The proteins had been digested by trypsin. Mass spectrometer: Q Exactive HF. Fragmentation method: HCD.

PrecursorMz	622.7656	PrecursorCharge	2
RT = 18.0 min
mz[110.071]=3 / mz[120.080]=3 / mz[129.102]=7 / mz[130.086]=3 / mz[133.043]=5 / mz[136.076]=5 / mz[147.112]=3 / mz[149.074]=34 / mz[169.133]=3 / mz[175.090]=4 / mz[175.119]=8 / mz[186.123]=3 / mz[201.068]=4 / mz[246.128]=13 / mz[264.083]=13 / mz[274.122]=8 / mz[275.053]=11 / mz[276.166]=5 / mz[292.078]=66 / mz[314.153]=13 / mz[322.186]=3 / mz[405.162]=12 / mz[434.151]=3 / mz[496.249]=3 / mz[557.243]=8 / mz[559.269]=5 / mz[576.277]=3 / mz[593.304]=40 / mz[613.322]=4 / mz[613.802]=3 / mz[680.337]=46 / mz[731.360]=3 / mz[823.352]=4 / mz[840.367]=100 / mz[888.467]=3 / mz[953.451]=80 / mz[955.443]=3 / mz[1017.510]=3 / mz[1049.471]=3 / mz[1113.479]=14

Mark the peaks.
[(175.12, "y1"), (276.17, "y2"), (496.25, "y4"), (593.30, "y5"), (680.34, "y6"), (840.37, "y7"), (953.45, "y8"), (1113.48, "y9"), (557.24, "y9^2"), (292.08, "b2"), (405.16, "b3"), (576.28, "y5-17"), (264.08, "a2"), (246.13, "int(C[Carbamidomethyl]I-28)"), (274.12, "int(C[Carbamidomethyl]I)"), (434.15, "int(C[Carbamidomethyl]IC[Carbamidomethyl])"), (133.04, "imm(C(cam))"), (136.08, "imm(Y)")]

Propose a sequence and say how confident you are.
MC[Carbamidomethyl]IC[Carbamidomethyl]SPGYTR 0.99